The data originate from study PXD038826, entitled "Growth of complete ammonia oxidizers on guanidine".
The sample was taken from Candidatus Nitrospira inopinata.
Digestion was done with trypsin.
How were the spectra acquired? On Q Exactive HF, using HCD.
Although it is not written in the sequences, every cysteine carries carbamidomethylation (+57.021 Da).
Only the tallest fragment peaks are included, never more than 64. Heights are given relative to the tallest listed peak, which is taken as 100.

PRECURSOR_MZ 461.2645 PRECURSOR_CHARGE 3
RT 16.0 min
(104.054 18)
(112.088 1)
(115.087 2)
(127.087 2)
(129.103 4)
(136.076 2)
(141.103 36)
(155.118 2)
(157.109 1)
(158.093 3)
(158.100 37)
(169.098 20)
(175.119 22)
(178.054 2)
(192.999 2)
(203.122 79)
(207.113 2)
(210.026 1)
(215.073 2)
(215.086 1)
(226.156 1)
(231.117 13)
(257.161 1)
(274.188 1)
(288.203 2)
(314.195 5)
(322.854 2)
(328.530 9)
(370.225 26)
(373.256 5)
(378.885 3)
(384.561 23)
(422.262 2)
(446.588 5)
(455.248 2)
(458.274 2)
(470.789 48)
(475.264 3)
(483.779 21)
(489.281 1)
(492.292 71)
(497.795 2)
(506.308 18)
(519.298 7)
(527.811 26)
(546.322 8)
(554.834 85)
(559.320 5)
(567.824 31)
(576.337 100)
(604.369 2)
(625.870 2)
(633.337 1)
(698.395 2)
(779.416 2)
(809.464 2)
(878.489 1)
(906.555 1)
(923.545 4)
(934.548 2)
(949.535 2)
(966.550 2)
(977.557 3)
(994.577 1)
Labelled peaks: M immonium = 104.054 | R-17 immonium = 112.088 | int(PA-28) = 141.103 | y1-18 = 157.109 | y1-17 = 158.093 | int(PA) = 169.098 | y1 = 175.119 | a2 = 203.122 | b2 = 231.117 | y2-17 = 257.161 | y2 = 274.188 | y3 = 373.256 | y10(3+) = 384.561 | y8-17(2+) = 483.779 | y8(2+) = 492.292 | y9-17(2+) = 519.298 | y9(2+) = 527.811 | y5 = 559.320 | y10-17(2+) = 567.824 | y10(2+) = 576.337 | y11(2+) = 625.870 | y6-17 = 698.395 | y8-17 = 966.550
Candidate peptides:
1. MVPAPK[Carbamyl]RGEVVR, weak
2. [Carbamyl]-MVPAPKRGEVVR, very weak
Too few site-determining ions to place the modification firmly.